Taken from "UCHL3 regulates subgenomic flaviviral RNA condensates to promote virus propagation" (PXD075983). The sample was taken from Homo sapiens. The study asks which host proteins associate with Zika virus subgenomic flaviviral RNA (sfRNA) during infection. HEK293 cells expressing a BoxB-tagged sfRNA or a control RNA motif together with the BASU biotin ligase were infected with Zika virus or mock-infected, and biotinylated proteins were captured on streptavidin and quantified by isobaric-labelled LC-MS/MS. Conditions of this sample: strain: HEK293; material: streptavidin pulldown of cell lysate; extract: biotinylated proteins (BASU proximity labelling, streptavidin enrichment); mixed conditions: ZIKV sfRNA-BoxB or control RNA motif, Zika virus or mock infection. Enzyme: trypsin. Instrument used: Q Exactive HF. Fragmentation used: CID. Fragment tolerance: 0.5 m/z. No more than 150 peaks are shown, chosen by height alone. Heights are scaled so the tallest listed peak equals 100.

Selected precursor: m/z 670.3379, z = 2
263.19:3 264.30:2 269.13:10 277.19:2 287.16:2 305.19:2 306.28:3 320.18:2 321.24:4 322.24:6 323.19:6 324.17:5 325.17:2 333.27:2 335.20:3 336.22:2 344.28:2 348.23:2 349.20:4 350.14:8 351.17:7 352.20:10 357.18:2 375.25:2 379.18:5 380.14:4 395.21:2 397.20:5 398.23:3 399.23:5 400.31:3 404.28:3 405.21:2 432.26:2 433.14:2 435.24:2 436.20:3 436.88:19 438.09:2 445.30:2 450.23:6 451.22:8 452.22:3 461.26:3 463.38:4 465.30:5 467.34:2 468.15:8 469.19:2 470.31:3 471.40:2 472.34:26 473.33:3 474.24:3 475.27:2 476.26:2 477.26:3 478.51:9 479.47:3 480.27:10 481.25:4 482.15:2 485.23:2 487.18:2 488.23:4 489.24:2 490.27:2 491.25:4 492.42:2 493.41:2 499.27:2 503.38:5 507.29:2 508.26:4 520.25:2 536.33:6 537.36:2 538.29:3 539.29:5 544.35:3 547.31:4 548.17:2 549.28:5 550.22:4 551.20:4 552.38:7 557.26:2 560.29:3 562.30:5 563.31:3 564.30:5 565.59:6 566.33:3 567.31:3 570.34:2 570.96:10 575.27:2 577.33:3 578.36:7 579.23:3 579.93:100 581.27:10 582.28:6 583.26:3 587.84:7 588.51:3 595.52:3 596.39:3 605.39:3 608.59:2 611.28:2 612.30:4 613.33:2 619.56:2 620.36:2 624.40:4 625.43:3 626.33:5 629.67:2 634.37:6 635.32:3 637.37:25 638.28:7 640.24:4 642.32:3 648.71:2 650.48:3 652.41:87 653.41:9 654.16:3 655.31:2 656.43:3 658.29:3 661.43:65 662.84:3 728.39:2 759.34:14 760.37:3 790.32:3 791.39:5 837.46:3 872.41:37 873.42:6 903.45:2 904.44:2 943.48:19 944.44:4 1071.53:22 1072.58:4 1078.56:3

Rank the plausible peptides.
(tmtpro)-C(cam)FFIAQSY (0.99)

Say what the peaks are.
269.13 = y2, 379.18 = y3-H2O, 397.20 = y3, 465.30 = b1, 468.15 = y4, 469.19 = y4+i, 581.27 = y5, 612.30 = b2, 613.33 = b2+i, 661.43 = parent-H2O^2, 759.34 = b3, 760.37 = b3+i, 872.41 = b4, 873.42 = b4+i, 943.48 = b5, 944.44 = b5+i, 1071.53 = b6, 1072.58 = b6+i

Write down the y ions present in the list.
y2, y3, y4 and y5.

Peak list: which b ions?
b1, b2, b3, b4, b5 and b6.